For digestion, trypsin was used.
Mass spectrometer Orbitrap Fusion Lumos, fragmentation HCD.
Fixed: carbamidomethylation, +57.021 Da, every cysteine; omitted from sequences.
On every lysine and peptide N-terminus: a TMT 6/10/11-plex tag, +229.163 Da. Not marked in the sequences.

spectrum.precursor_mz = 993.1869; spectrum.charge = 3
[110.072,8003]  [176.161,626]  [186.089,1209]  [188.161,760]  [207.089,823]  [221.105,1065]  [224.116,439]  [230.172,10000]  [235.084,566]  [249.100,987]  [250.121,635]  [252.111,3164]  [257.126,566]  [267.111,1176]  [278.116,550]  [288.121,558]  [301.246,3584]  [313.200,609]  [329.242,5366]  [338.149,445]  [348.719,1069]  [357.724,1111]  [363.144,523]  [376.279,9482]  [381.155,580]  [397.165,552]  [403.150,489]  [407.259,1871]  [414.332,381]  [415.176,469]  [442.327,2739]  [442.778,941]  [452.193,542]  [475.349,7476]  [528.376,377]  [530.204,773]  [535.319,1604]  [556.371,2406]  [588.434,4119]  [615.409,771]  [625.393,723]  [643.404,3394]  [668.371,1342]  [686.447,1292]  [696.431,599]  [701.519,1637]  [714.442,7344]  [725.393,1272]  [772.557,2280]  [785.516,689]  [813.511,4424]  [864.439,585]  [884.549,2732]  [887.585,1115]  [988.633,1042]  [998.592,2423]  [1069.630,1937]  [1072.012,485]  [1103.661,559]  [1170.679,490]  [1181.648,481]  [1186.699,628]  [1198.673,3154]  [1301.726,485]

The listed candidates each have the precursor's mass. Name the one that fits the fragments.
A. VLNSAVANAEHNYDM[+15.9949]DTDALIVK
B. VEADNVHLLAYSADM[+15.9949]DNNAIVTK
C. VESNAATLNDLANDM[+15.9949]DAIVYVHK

A

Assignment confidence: 0.99
Peak annotations:
imm H: 110.072
internal-AN: 186.089
internal-HN-CO: 224.116
intact tag: 230.172
internal-EH-H2O: 249.100
internal-NY-CO: 250.121
internal-HN: 252.111
internal-ANA: 257.126
internal-EH: 267.111
internal-NY: 278.116
internal-TDA: 288.121
a1: 301.246
b1: 329.242
internal-AEH: 338.149
internal-EHN-H2O: 363.144
y1: 376.279
internal-EHN: 381.155
internal-DTDA: 403.150
a2: 414.332
internal-HNY: 415.176
b2: 442.327
internal-NAEH: 452.193
y2: 475.349
a3: 528.376
internal-HNYD: 530.204
b3: 556.371
y3: 588.434
a4: 615.409
b4-H2O: 625.393
b4: 643.404
b11^2: 668.371
a5: 686.447
b5-H2O: 696.431
y4: 701.519
b5: 714.442
b12^2: 725.393
y5: 772.557
a6: 785.516
b6: 813.511
b14^2: 864.439
b7: 884.549
y6: 887.585
y7: 988.633
b8: 998.592
b9: 1069.630
y8: 1103.661
a10: 1170.679
b10-NH3: 1181.648
y9-CH4SO: 1186.699
b10: 1198.673
y10-CH4SO: 1301.726